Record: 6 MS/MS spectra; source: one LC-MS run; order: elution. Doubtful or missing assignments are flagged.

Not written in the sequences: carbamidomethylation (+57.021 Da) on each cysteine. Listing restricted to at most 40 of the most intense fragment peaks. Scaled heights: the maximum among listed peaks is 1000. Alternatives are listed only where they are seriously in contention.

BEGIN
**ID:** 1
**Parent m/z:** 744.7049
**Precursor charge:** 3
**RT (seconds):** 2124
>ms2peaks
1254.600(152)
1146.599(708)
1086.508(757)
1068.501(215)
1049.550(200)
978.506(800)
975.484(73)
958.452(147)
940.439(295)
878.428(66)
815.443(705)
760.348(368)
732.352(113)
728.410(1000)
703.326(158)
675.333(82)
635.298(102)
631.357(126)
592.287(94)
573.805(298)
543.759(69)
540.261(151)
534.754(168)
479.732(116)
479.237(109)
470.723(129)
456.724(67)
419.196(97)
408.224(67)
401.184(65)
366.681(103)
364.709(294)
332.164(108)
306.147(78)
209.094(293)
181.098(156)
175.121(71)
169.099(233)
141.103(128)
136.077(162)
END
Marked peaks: 728.410 y6; 978.506 y8; 1086.508 b10; 1146.599 y10; 815.443 y7; 760.348 b7; 573.805 y10^2; 940.439 b9-H2O; 364.709 y6^2; 209.094 b2; 169.099 internal PA; 1068.501 b10-H2O; 1049.550 y9; 534.754 b10-H2O^2; 136.077 imm. Y; 703.326 b6; 181.098 a2; 1254.600 b12; 540.261 b5; 958.452 b9; 470.723 b9-H2O^2; 141.103 internal PA-CO; 631.357 y5; 479.732 b9^2; 732.352 a7; 332.164 internal PAY; 419.196 internal YGPT; 592.287 b11^2; 675.333 a6; 306.147 b3; 175.121 y1; 543.759 b10^2; 408.224 y7^2
Candidates:
#1 (pyro)-QPPPHYGPTQPAYSPSQQLR (0.99)
PTMs: cyclisation to pyroglutamate on the N-terminus | Chemical formula: C101H146N28O30 | Residues whose order the peaks leave open: Q1-P2, P4-H5, P8-T9, S16-L19

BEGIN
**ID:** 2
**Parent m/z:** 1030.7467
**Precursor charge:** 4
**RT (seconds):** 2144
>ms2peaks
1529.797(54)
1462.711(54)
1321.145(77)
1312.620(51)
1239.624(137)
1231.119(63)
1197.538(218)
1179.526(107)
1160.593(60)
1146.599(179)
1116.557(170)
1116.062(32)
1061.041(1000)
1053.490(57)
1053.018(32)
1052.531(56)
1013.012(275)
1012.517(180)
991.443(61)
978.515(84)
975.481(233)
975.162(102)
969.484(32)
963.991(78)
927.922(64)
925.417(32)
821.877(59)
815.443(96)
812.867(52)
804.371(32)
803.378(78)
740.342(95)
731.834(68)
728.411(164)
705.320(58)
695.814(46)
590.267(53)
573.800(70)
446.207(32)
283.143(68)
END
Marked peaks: 1061.041 y19^2; 1013.012 y18^2 13C; 1197.538 b12; 1012.517 y18^2; 1146.599 y10; 1116.557 y20-NH3^2; 728.411 y6; 1239.624 y23^2; 1179.526 b12-H2O; 975.162 y28^3; 815.443 y7; 740.342 b16^2; 978.515 y8; 963.991 y17^2; 1321.145 y24^2; 573.800 y10^2; 283.143 internal PGGA; 731.834 b16-NH3^2; 927.922 b20-NH3^2; 1231.119 y23-NH3^2; 991.443 b21-H2O^2; 1160.593 y21^2; 821.877 b17^2; 1053.490 b10; 1052.531 y19-NH3^2; 1529.797 y14; 590.267 b12-H2O^2; 812.867 b17-H2O^2; 695.814 b15-H2O^2; 446.207 internal PGGAY; 925.417 b9; 1116.062 y20-H2O^2
Candidates:
#1 AGTPEHGQFQGSPGGAYGTAQPPPHYGPTQPAYSPSQQLR (0.90)
PTMs: none | Chemical formula: C182H263N53O58 | Residues whose order the peaks leave open: A1-F9, G11-S12, P13-A16, G18-T19, A20-Q21, P24-Y26, G27-Q30, P31-A32, P35-R40

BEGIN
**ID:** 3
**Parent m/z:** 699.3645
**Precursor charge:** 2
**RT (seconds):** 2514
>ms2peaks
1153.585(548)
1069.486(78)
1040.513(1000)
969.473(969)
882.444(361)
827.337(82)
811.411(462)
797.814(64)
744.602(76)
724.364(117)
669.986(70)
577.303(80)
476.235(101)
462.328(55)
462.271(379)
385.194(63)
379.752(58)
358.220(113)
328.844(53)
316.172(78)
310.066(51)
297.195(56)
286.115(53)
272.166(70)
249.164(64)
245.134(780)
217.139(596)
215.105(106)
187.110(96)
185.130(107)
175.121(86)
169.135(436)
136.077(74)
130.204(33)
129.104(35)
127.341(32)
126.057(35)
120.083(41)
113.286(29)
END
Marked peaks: 1040.513 y10; 969.473 y9; 245.134 b2; 217.139 a2; 1153.585 y11; 811.411 y7; 462.271 y4; 882.444 y8; 724.364 y6; 358.220 b3; 185.130 internal LA; 476.235 y9-H2O^2; 175.121 y1; 577.303 y5; 316.172 internal MLA; 272.166 internal LAS; 120.083 imm. F
Candidates:
#1 IMLASASFDSTVR (0.50)
#2 LMLASASFDSTVR (0.50)
The I/L forms fit the peaks equally well.

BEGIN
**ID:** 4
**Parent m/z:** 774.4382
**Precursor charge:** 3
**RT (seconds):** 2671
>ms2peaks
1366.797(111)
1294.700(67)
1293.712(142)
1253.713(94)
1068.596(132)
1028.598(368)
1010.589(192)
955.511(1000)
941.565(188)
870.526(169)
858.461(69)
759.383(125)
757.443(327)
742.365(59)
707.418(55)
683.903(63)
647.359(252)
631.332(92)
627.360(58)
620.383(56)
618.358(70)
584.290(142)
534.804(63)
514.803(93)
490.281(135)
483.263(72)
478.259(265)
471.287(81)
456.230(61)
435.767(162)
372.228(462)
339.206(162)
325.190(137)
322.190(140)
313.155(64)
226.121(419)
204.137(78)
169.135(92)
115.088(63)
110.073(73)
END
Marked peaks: 955.511 y9; 372.228 y4; 226.121 internal PQ; 1028.598 b11; 757.443 b8; 478.259 y9^2; 647.359 y12^2; 1010.589 b11-H2O; 941.565 b10; 870.526 b9; 435.767 b9^2; 339.206 internal PQL; 1293.712 y12; 584.290 internal PVQMQ; 322.190 b3; 325.190 internal PVQ; 490.281 b5; 1068.596 y10; 759.383 y7; 1366.797 b14; 1253.713 b13; 514.803 b11^2; 631.332 y6; 471.287 b10^2; 204.137 y2; 110.073 imm. H; 483.263 y5-NH3; 618.358 b13-H2O^2; 858.461 y8; 313.155 internal SPQ; 683.903 b14^2; 534.804 y10^2; 456.230 internal PVQM; 742.365 y7-NH3; 627.360 b13^2
Candidates:
#1 ALHPAPGLLASPQLPVQMQPAGK (0.99)
PTMs: none | Chemical formula: C105H173N29O28S | Residues whose order the peaks leave open: A1-H3, P4-A5, P6-L8, P12-Q13, M18-Q19, P20-A21, G22-K23

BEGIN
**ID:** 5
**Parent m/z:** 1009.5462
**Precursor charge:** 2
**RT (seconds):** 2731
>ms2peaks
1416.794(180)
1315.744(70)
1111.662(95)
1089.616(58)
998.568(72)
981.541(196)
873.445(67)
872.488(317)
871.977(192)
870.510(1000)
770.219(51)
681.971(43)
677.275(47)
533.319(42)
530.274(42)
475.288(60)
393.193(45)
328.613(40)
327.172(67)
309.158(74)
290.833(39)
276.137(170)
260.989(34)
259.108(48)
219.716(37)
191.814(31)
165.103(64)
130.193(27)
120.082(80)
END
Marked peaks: 870.510 y9; 981.541 y10-NH3; 871.977 y17^2; 1416.794 y14; 276.137 b2; 1111.662 y11; 120.082 imm. F; 998.568 y10; 1315.744 y13; 475.288 y4; 259.108 b2-NH3
Candidates:
#1 FQPTQTGFLQPGGALSLQK (0.90)
PTMs: none | Chemical formula: C92H144N24O27 | Residues whose order the peaks leave open: F1-Q2, P3-Q5, G7-F8, P11-L15, S16-K19

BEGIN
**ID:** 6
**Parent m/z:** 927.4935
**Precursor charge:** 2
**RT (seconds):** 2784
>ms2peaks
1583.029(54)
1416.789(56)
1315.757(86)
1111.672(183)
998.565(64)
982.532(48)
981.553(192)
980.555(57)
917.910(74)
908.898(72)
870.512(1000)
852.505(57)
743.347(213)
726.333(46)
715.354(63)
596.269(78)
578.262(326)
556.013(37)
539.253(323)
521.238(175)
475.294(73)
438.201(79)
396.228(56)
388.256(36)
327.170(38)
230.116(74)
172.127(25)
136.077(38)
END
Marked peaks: 870.512 y9; 578.262 b6-H2O; 539.253 b5; 743.347 b7; 981.553 y10-NH3; 1111.672 y11; 521.238 b5-H2O; 1315.757 y13; 438.201 b4; 596.269 b6; 230.116 internal TQ; 475.294 y4; 998.565 y10; 980.555 y10-H2O; 852.505 y9-H2O; 396.228 internal LQPG; 1416.789 y14; 327.170 internal PTQ; 388.256 y3
Candidates:
#1 (pyro)-QPTQTGFLQPGGALSLQK (0.90)
PTMs: cyclisation to pyroglutamate on the N-terminus | Chemical formula: C83H132N22O26 | Residues whose order the peaks leave open: Q1-Q4, P10-L14, L16-K18

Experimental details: The sample was sourced from Homo sapiens. Frag. method: HCD.